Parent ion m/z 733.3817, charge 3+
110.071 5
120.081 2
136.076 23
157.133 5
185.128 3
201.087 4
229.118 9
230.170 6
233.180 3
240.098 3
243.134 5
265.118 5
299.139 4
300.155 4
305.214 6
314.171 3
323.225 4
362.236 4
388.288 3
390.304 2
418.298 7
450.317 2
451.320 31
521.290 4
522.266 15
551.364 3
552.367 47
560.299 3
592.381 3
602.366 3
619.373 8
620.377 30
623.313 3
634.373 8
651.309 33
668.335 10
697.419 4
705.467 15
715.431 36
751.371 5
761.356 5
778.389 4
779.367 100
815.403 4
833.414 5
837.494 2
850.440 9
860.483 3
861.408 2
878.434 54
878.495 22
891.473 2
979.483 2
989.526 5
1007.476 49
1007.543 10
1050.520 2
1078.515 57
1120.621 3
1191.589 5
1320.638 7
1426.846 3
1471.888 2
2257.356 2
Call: (+304.21)-GC(+57.02)EQVEAIEYYTK(+304.21)
Estimated confidence: 99%
Elemental formula: C85[13C]14H154N18[15N]4O31S
Error: +0.5 ppm
Backbone bonds with an ion: 12 of 12
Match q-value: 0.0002
Protein: Transmembrane protein 63B (Tmem63b, A0ABK0LLA6)
Position in protein: 326-338
Species: Rattus norvegicus
Measured neutral mass: 2197.123 Da
Peak annotations: imm. Y (136.076), int AI-CO (157.133), int AI (185.128), int EA (201.087), int VE (229.118), int IE (243.134), int YT (265.118), int VEA (300.155), tag ion (305.214), int EAI (314.171), b(1) (362.236), y(1) (451.320), b(2) (522.266), y(2) (552.367), a(3) (623.313), b(3) (651.309), y(3)-H2O (697.419), y(3) (715.431), a(4) (751.371), b(4)-H2O (761.356), b(4) (779.367), a(5) (850.440), y(4)-H2O (860.483), b(5)-NH3 (861.408), b(5) (878.434), y(4) (878.495), a(6) (979.483), y(5)-H2O (989.526), b(6) (1007.476), y(5) (1007.543), a(7) (1050.520), b(7) (1078.515), y(6) (1120.621), b(8) (1191.589), b(9) (1320.638)

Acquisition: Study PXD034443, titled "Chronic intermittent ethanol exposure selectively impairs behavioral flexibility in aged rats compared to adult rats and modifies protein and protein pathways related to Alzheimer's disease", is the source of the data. The specimen is from Rattus norvegicus. Conditions of this sample: material: hippocampus; time: young adult (8 weeks old at start); tmt mix: ethanol gavage and water gavage rats; fraction: 17. The protease here was trypsin. The instrument in this experiment was Q Exactive HF.